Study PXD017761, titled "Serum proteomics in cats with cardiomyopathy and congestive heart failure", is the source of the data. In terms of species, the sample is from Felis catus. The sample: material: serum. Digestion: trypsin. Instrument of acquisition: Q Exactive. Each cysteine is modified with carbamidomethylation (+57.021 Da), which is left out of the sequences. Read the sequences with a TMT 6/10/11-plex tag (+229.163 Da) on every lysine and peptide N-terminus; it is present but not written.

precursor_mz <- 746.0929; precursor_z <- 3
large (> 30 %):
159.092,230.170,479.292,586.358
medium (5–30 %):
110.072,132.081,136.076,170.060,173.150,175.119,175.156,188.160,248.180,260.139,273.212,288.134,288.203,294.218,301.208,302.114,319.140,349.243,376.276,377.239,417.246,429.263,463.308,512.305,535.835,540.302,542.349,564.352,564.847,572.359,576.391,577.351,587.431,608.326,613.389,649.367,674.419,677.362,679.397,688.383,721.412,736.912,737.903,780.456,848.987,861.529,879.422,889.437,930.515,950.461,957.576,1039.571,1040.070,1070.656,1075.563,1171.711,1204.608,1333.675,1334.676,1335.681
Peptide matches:
* FYHPDKEDGLLSK (almost certain, 99%)
Modifications: only the fixed ones
Elemental formula: C95[13C]12H165N20[15N]3O28
Calculated mass: 2235.2508 Da
Precursor mass error: +2.7 ppm
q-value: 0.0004
From protein: Complement C3 (C3, A0ABI8ASK7)
Position in protein: 1570-1582
Protein's organism: Felis catus
Precursor neutral mass: 2235.257 Da
Assigned peaks:
- intact tag, 230.170
- y10++, 780.456
- b1, 377.239
- b2, 540.302
- y8++, 674.419
- y1, 376.276
- b3, 677.362
- immonium H, 110.072
- y2, 463.308
- a3, 649.367
- b5, 889.437
- a1, 349.243
- immonium Y, 136.076
- y3, 576.391
- a2, 512.305
- b7++, 688.383
- y11++, 848.987
- y6, 861.529
- y12++, 930.515
Another precursor seems to contribute: AQLAPYSDELR, 2+, precursor 746.41. Ions: y1 175.119, y2 288.203, y3 417.246, b2 429.263, b3 542.349, b4 613.389, y7 879.422, y8 950.461, b8 1075.563, b9 1204.608